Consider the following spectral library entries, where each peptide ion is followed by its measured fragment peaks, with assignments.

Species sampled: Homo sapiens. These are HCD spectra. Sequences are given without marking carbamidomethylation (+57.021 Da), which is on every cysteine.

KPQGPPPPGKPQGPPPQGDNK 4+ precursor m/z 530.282
[101.72, 2] [129.10, 7][y1-H2O+] [137.02, 2] [202.54, 2] [220.52, 2] [226.12, 3][int(PQ)] [226.14, 2] [226.16, 2][b2+]
[240.65, 11] [246.13, 5][b5-NH3++] [249.13, 3] [254.65, 19][b5++] [258.35, 2] [261.15, 5][y2+] [269.20, 2] [276.16, 2]
[283.18, 5][int(PGK)] [289.18, 2] [294.66, 13][b6-NH3++] [303.17, 46][b6++] [343.19, 4][b7-NH3++] [351.70, 7][b7++] [375.46, 2] [391.66, 5]
[411.23, 30][b4+] [433.12, 2] [434.06, 2] [455.25, 3][b14+++] [464.25, 2] [508.29, 29][b5+] [525.83, 2] [537.60, 3]
[547.16, 2] [565.31, 2] [567.79, 4] [573.64, 2] [605.34, 7][b6+] [633.85, 19][b13++] [658.31, 15][y6+] [660.34, 5][y13++]
[660.85, 3] [662.36, 5] [697.32, 5] [700.36, 4] [708.86, 100][y14++] [755.37, 7][y7+] [757.39, 46][y15++] [782.32, 4]
[805.92, 4][y16++] [826.35, 3] [898.53, 2] [909.45, 4] [963.23, 3] [1000.47, 2] [1047.12, 3] [1133.06, 2]
[1134.55, 10][y11+] [1157.58, 3] [1161.34, 2] [1237.60, 2] [1246.52, 2] [1366.08, 2] [1664.41, 2]
ID confidence: 98%

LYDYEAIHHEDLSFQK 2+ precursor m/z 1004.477
[147.79, 5] [160.24, 5] [166.06, 6] [184.32, 4] [189.37, 5] [249.16, 12][a2+] [251.15, 10][int(IH)] [257.16, 14][y2-H2O+]
[258.14, 13][y2-NH3+] [275.17, 11][y2+] [335.41, 5] [351.98, 6] [369.20, 7] [392.18, 25][b3+] [422.24, 7][y3+] [479.18, 7][int(DYEA)]
[509.27, 24][y4+] [560.72, 7] [622.35, 24][y5+] [630.73, 8] [728.36, 8] [737.39, 8] [756.33, 8] [794.34, 8]
[808.89, 13][y13++] [860.91, 36] [866.42, 14][y7+] [866.90, 13] [868.41, 11][b7+] [931.43, 9][b15++] [971.13, 8] [1133.56, 9]
[1140.54, 48][y9+] [1254.63, 11] [1295.65, 100] [1324.65, 15][y11+] [1326.66, 10] [1470.65, 14] [1733.78, 10][b14+]
ID confidence: 99%

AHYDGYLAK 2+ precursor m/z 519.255
[110.07, 14][imm(H)] [120.08, 1] [129.10, 12][y1-H2O+] [130.09, 11][y1-NH3+] [136.08, 6][imm(Y)] [136.09, 10] [147.11, 13][y1+] [148.09, 2]
[149.04, 17] [150.05, 2] [164.08, 4] [166.06, 10] [167.05, 8] [181.11, 16][a2+] [192.08, 25] [200.14, 3][y2-H2O+]
[209.10, 63][b2+] [218.15, 15][y2+] [221.08, 5] [223.06, 3] [225.04, 2] [239.09, 6] [253.09, 2] [273.13, 3][int(HY-CO)]
[281.05, 30] [283.03, 4] [299.06, 100] [301.13, 4][int(HY)] [326.97, 2] [331.23, 9][y3+] [334.18, 4][int(GYL)] [336.12, 12][int(YDG)]
[341.02, 3] [344.98, 22] [354.15, 4][b3-H2O+] [359.03, 12] [372.17, 7][b3+] [415.03, 13] [416.16, 2][int(HYD)] [449.20, 5][int(DGYL)]
[453.18, 2] [454.16, 2] [471.19, 5] [483.74, 15][y8++] [492.24, 1] [499.18, 2][int(YDGY)] [501.74, 5] [544.22, 2][b5+]
[551.32, 15][y5+] [567.25, 2] [584.27, 2] [612.27, 2] [636.23, 2] [655.30, 1] [666.34, 10][y6+] [672.24, 3]
[679.28, 4][a6+] [707.27, 13][b6+] [749.32, 3] [785.33, 2] [792.37, 2][a7+] [820.36, 6][b7+] [829.41, 31][y7+] [891.40, 1][b8+]
ID confidence: 99%

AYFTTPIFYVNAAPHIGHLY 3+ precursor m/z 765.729
[110.07, 19][imm(H)] [120.08, 78][imm(F)] [126.06, 3] [129.10, 23] [136.08, 100][imm(Y)] [136.09, 6] [138.05, 6] [159.09, 3]
[173.13, 4] [183.15, 25][int(PI-CO)] [185.09, 12] [185.13, 3] [186.09, 3][int(NA)] [201.12, 5] [203.97, 3] [207.11, 53][a2+]
[211.14, 28][int(PI)] [214.12, 5][int(VN)] [231.11, 6][int(FT-H2O)] [235.11, 36][b2+] [249.12, 6][int(FT)] [251.15, 3] [283.14, 6][int(YF-CO)] [285.16, 3][int(VNA)]
[298.22, 3] [308.17, 7][int(HIG)] [311.14, 6][int(YF)] [315.16, 6] [318.13, 3] [332.16, 4] [358.21, 16][int(PIF)] [394.18, 7]
[395.23, 4] [416.19, 4] [489.24, 4][y4+] [493.28, 4] [521.28, 7][int(PIFY)] [566.26, 5][b5-H2O+] [596.83, 5] [604.32, 4]
[620.34, 4] [636.87, 3] [685.38, 7] [714.39, 4] [739.39, 7][y6+] [743.37, 4] [827.47, 5] [836.44, 51][y7+]
[841.46, 13] [856.44, 19][y15++] [907.47, 20][y8+] [911.48, 5] [951.49, 3] [954.54, 13] [978.51, 6][y9+] [1071.83, 4]
[1092.56, 29][y10+] [1093.55, 6] [1191.62, 19][y11+] [1354.67, 16][y12+] [1355.66, 17][y12+ M+1] [1356.69, 6] [1501.74, 13][y13+] [1813.90, 4]
ID confidence: 99%